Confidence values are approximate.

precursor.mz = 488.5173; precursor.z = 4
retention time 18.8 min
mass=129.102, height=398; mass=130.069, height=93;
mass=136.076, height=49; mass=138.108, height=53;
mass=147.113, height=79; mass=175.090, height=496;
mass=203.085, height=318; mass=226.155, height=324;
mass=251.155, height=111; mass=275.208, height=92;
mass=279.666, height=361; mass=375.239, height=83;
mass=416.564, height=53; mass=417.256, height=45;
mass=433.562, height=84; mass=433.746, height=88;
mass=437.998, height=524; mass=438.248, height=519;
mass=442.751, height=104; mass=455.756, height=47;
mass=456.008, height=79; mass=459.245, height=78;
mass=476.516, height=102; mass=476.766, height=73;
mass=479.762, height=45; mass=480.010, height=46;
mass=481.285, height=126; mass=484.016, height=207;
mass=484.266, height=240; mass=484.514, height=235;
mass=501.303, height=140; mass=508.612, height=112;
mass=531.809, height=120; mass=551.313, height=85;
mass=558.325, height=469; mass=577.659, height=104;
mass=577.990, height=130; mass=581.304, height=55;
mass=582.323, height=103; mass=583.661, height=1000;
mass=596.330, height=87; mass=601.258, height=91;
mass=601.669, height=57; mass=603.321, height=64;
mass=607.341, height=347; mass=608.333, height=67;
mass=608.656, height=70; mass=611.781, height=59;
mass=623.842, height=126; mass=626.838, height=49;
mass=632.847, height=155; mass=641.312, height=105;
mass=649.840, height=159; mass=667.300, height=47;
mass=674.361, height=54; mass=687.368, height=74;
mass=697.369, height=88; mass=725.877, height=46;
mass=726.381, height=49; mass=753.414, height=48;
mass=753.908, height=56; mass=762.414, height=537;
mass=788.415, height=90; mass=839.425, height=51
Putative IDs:
#1 MAPKPKPWVQTEGPEKK (99%)
Mods: none
Calculated mass: 1950.0397 Da
Precursor mass error: +0.2 ppm
Explained intensity: 78%
Backbone bonds with an ion: 11 of 16
Residues whose order the peaks leave open: P5-K6, P7-Q10, P14-E15
What each peak is: y15^3 at 583.661 | y13^2 at 762.414 | y15^4 at 437.998 | y15^4 isotope at 438.248 | a2 at 175.090 | y5 at 558.325 | y1-H2O at 129.102 | y5^2 at 279.666 | y16^3 at 607.341 | int PK at 226.155 | b2 at 203.085 | precursor-H2O^4 isotope at 484.266 | precursor-H2O^4 2nd isotope at 484.514 | precursor-H2O^4 at 484.016 | y11^2 at 649.840 | b11^2 at 632.847 | y4 at 501.303 | b11-H2O^2 at 623.842 | y13^3 at 508.612 | y4^2 at 251.155 | b10^2 at 582.323 | y2 at 275.208 | y7 at 788.415 | b12^2 at 697.369 | y14^3 at 551.313 | y11^3 at 433.562 | y16^4 isotope at 456.008 | y1 at 147.113 | y6 at 687.368 | y13-NH3^2 at 753.908 | y2^2 at 138.108 | b13^2 isotope at 726.381 | y13-H2O^2 at 753.414 | y16^4 at 455.756 | b13^2 at 725.877

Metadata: Sample details: run type: standard. Peptides were fragmented with HCD. Source: synthetic peptides.